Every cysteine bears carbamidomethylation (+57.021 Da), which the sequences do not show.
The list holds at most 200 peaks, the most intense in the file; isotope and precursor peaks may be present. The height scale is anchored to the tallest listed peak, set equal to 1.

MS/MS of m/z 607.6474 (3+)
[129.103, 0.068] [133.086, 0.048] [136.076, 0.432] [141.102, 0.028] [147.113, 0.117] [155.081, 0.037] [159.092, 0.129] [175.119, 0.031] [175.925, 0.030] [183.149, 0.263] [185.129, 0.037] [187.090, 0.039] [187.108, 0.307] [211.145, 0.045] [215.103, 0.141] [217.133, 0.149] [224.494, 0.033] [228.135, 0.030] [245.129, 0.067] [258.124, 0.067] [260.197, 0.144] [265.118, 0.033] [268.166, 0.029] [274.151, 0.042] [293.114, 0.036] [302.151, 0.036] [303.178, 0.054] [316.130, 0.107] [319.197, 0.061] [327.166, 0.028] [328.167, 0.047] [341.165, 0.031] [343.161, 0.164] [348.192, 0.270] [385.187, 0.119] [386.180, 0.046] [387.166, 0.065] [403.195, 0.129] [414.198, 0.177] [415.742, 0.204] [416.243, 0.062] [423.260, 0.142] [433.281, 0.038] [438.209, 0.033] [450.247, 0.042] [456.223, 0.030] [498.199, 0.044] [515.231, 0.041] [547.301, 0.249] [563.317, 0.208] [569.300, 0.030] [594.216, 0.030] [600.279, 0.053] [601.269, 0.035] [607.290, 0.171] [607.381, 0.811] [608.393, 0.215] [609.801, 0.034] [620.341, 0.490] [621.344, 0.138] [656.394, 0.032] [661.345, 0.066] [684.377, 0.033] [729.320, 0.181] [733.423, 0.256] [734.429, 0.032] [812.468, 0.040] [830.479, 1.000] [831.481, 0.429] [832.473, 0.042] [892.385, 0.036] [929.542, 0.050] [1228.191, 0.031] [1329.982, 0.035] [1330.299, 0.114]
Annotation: 830.479: y8; 620.341: y6; 136.076: imm. Y; 831.481: y8 iso1; 187.108: a2; 183.149: internal-PL-CO; 733.423: y7; 563.317: y5; 415.742: y8++; 729.320: b6; 414.198: b4; 343.161: b3; 217.133: internal-PF-CO; 215.103: b2; 621.344: y6 iso1; 159.092: imm. W; 403.195: internal-GPFT; 147.113: y1; 316.130: internal-WE; 129.103: y1-H2O; 245.129: internal-PF; 258.124: internal-AW; 387.166: internal-AWE; 416.243: y8++ iso1; 319.197: y3; 600.279: b5; 929.542: y9; 386.180: internal-QAW; 211.145: internal-PL; 812.468: y8-H2O; 155.081: internal-GP; 302.151: internal-GPF; 293.114: internal-EY; 892.385: b7; 265.118: internal-EY-CO; 734.429: y7 iso1; 569.300: y15+++; 228.135: internal-VQ; 268.166: internal-PLG
Top hit: DVQAWEYVPLGPFTAK
Assignment confidence: 99%
Modified residues: none; Calculated mass: 1819.9145 Da; Precursor mass error: +3.2 ppm; Precursor neutral mass: 1819.920 Da; Order not fixed by the main ion series: P12-F13, T14-A15

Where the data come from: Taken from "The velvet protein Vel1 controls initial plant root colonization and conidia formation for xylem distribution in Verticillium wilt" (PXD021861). Species sampled: Verticillium dahliae JR2. Proteolytic enzyme: trypsin. Instrument: Q Exactive HF, HCD.